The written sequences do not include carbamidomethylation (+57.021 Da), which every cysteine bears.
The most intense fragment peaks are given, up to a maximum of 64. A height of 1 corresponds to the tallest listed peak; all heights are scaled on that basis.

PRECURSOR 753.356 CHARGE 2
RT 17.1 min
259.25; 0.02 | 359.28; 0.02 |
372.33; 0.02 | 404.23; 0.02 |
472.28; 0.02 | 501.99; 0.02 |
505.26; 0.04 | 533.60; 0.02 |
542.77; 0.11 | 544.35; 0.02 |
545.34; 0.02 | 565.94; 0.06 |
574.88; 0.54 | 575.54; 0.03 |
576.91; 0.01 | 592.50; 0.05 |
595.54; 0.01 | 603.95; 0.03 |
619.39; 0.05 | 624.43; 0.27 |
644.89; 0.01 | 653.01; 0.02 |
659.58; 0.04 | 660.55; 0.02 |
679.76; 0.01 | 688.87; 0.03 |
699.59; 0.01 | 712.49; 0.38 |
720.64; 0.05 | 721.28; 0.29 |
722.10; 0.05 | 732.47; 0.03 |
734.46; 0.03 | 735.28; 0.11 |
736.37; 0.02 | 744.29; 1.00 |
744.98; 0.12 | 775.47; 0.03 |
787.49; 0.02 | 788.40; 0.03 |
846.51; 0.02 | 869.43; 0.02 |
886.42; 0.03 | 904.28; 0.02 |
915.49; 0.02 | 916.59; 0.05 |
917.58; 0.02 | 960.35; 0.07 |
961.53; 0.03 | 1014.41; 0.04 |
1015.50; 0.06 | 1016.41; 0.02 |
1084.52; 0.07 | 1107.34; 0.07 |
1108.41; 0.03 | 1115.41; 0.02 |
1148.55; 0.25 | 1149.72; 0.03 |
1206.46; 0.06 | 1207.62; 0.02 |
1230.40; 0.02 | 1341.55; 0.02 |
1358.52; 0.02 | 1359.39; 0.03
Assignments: {"y3 +KEK": 404.23, "y6 +EIE": 775.47, "y9 +PM(+15.99)E": 1148.55, "y9++": 574.88, "y10++ +V": 624.43, "y11++ +E": 688.87, "y7-H2O": 886.42, "b9-H2O": 1084.52, "b11-H2O": 1341.55, "precursor-H2O++": 744.29, "y9 13C": 1149.72}
Proposed sequence: EEVPM(+15.99)EEIEKEK - confident
Mods: oxidation on M5 | Elemental formula: C63H104N14O26S | Matched intensity: 48% | Organism: Acetobacterium wieringae | Neutral mass: 1504.697 Da | Stretches of unproven order: P4-E6, E7-E9, K10-K12

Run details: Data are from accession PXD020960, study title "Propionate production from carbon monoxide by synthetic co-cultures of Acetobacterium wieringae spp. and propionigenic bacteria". Species in the dataset: Acetobacterium wieringae and Anaerotignum neopropionicum DSM 3847. The sample: strain: Acetobacterium wieringae strain JM + Anaerotignum neopropionicum DSM 3847; material: cell pellet; treatment: carbon monoxide with 20 mM acetate; medium: basal medium with 1 mM formate, 0.1 g/L yeast extract, 20 mM acetate, CO/N2/CO2 (50:30:20) headspace; time: day 15; extract: SDS lysate, in-gel trypsin digest; fraction: gel slice 3. For digestion, trypsin was used. Fragmentation was carried out by CID, with LTQ Orbitrap as the instrument. MS2 resolution: low (0.5 m/z tolerance).